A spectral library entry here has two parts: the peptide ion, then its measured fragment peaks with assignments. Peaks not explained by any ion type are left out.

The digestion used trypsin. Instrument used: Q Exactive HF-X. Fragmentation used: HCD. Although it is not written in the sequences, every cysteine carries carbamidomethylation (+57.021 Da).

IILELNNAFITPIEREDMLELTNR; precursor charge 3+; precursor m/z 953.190
120.08(3%) "imm F"
175.12(7%) "y1"
187.15(3%) "int. IT-CO"
199.18(99%) "a2"
215.14(12%) "int. IT"
227.18(100%) "b2"
228.14(7%) "int. LN"
243.14(25%) "int. LE"
340.26(25%) "b3"
356.22(28%) "int. ILE"
441.31(10%) "a4"
469.31(39%) "b4"
503.30(6%) "y4"
554.40(4%) "a5"
582.39(6%) "b5"
703.35(4%) "y11²⁺"
808.42(26%) "y13²⁺"
858.95(40%) "y14²⁺"
876.47(10%) "y7"
915.49(31%) "y15²⁺"
989.02(62%) "y16²⁺"
1024.54(42%) "y17²⁺"
1081.56(34%) "y18²⁺"
1130.08(11%) "y19-NH3²⁺"
1138.59(70%) "y19²⁺"
1186.61(8%) "y20-NH3²⁺"
1195.14(58%) "y20²⁺"
1250.64(6%) "y21-H2O²⁺"
1251.15(12%) "y21-NH3²⁺"
1259.66(42%) "y21²⁺"
1307.67(9%) "y22-NH3²⁺"
1316.19(52%) "y22²⁺"
Probability: 99%

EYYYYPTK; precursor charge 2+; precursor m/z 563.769
102.06(2%) "a1"
129.10(6%) "y1-H2O"
130.09(3%) "y1-NH3"
136.08(100%) "imm Y"
147.11(10%) "y1"
171.11(2%) "int. PT-CO"
199.11(6%) "int. PT"
230.15(3%) "y2-H2O"
233.13(2%) "int. YP-CO"
248.16(8%) "y2"
261.13(3%) "int. YP"
265.12(28%) "a2"
275.11(3%) "b2-H2O"
293.12(5%) "b2"
299.14(13%) "int. YY-CO"
327.14(6%) "int. YY"
327.21(6%) "y3-H2O"
345.22(58%) "y3"
362.18(2%) "int. YPT"
417.71(1%) "y6²⁺"
438.17(8%) "b3-H2O"
490.28(3%) "y4-H2O"
508.28(28%) "y4"
671.35(17%) "y5"
834.42(15%) "y6"
Probability: 99%

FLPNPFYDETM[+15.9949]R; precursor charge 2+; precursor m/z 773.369
120.08(53%) "imm F"
136.08(12%) "imm Y"
233.17(48%) "a2"
261.16(17%) "b2"
505.74(12%) "y8-CH4SO²⁺"
537.74(63%) "y8²⁺"
552.26(18%) "y4"
594.76(11%) "y9²⁺"
643.29(32%) "y10²⁺"
766.34(11%) "y6-CH4SO"
830.35(31%) "y6"
977.42(15%) "y7"
1010.47(53%) "y8-CH4SO"
1074.47(100%) "y8"
1221.58(20%) "y10-CH4SO"
1285.57(20%) "y10"
Probability: 99%